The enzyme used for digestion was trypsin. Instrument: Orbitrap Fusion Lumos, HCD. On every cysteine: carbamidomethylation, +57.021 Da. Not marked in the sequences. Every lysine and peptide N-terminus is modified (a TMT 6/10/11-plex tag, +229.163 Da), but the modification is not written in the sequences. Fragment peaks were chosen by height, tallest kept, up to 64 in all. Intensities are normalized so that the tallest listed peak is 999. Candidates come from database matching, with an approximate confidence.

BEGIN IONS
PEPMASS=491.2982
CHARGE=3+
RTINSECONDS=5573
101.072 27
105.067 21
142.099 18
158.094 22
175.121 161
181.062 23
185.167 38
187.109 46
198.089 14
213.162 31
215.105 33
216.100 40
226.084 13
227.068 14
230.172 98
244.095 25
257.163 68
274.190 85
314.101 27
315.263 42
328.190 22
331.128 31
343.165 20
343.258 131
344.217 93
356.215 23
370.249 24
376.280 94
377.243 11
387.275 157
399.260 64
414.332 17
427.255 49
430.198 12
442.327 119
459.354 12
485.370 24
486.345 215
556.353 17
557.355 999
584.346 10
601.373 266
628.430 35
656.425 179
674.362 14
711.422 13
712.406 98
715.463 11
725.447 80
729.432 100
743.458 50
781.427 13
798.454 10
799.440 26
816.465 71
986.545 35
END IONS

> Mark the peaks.
| m/z | ion |
|---|---|
| 557.355 | b3 |
| 601.373 | y5 |
| 486.345 | y4 |
| 656.425 | b4 |
| 175.121 | y1 |
| 387.275 | y3 |
| 343.258 | b1 |
| 442.327 | b2 |
| 729.432 | y6 |
| 712.406 | y6-NH3 |
| 230.172 | tag ion |
| 274.190 | y2 |
| 725.447 | b5-H2O |
| 816.465 | y7 |
| 257.163 | y2-NH3 |
| 743.458 | b5 |
| 187.109 | int. VS |
| 315.263 | a1 |
| 216.100 | int. SQ |
| 185.167 | int. VI-CO |
| 986.545 | b7 |
| 628.430 | a4 |
| 215.105 | int. VD |
| 331.128 | int. SQD |
| 213.162 | int. VI |
| 101.072 | imm(Q) |
| 799.440 | y7-NH3 |
| 244.095 | int. QD |
| 370.249 | y3-NH3 |
| 356.215 | y6-H2O^2 |
| 158.094 | y1-NH3 |
| 328.190 | int. DVI |
| 343.165 | int. QDV |
| 414.332 | a2 |
| 198.089 | int. SQ-H2O |
| 711.422 | y6-H2O |
| 430.198 | int. DVSQ |
| 715.463 | a5 |
| 584.346 | y5-NH3 |
| 798.454 | y7-H2O |

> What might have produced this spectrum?
LVDVSQDVIVR (99%)

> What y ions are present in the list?
y1, y2, y3, y4, y5, y6 and y7.

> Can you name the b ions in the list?
b1, b2, b3, b4, b5 and b7.